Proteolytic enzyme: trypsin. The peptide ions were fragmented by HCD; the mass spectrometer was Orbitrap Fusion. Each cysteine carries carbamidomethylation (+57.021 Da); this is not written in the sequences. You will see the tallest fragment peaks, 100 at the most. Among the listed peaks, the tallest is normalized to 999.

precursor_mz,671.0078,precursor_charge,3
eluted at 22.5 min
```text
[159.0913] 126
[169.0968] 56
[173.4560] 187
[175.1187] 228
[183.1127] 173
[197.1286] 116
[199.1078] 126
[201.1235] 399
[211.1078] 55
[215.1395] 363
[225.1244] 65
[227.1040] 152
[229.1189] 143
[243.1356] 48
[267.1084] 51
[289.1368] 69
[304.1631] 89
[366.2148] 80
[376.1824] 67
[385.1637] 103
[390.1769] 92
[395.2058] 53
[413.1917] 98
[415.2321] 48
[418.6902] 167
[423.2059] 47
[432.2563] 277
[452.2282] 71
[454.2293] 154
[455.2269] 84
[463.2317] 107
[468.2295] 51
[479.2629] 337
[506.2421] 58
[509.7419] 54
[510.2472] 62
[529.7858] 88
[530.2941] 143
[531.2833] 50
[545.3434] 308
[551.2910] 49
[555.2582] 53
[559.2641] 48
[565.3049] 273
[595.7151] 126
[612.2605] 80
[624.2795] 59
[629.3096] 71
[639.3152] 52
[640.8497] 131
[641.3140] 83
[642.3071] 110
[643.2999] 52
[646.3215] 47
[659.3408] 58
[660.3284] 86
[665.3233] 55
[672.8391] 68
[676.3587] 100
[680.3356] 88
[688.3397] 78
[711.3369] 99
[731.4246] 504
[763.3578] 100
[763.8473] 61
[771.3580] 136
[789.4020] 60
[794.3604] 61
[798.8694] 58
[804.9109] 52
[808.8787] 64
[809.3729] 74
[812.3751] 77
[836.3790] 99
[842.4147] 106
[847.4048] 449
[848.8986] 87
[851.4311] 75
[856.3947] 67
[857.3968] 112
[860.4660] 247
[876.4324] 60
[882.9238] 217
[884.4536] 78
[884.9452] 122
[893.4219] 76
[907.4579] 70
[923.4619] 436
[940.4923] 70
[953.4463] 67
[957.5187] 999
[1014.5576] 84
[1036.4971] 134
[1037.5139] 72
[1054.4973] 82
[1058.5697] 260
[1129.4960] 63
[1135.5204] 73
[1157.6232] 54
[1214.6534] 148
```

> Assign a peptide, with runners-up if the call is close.
1. ELCKEHGVTPEWIKER: 0.99

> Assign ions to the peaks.
175.1187 (y1) | 304.1631 (y2) | 432.2563 (y3) | 545.3434 (y4) | 731.4246 (y5) | 366.2148 (y5 2+) | 860.4660 (y6) | 957.5187 (y7) | 479.2629 (y7 2+) | 1058.5697 (y8) | 529.7858 (y8 2+) | 1157.6232 (y9) | 1214.6534 (y10) | 676.3587 (y11 2+) | 884.9452 (y14 2+) | 243.1356 (b2) | 953.4463 (b8) | 1054.4973 (b9) | 415.2321 (y3-NH3) | 940.4923 (y7-NH3) | 876.4324 (y14-NH3 2+) | 225.1244 (b2-H2O) | 390.1769 (b6-H2O 2+) | 836.3790 (b7-H2O) | 418.6902 (b7-H2O 2+) | 468.2295 (b8-H2O 2+) | 1036.4971 (b9-H2O) | 215.1395 (a2) | 665.3233 (parent-NH3 3+) | 183.1127 (int VT-H2O) | 199.1078 (int TP) | 201.1235 (int VT) | 227.1040 (int PE) | 267.1084 (int EH) | 395.2058 (int KEH) | 452.2282 (int KEHG) | 159.0913 (immonium W)

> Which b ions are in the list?
b2, b8 and b9.

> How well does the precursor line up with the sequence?
The deviation from the calculated m/z of 671.0070 is +1.1 ppm.

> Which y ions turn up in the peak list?
y1, y2, y3, y4, y5, y6, y7, y8, y9, y10, y11 and y14.

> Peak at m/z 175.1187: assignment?
The ion observed at m/z 175.1187 is y1. It represents the last residue (R), charge 1+.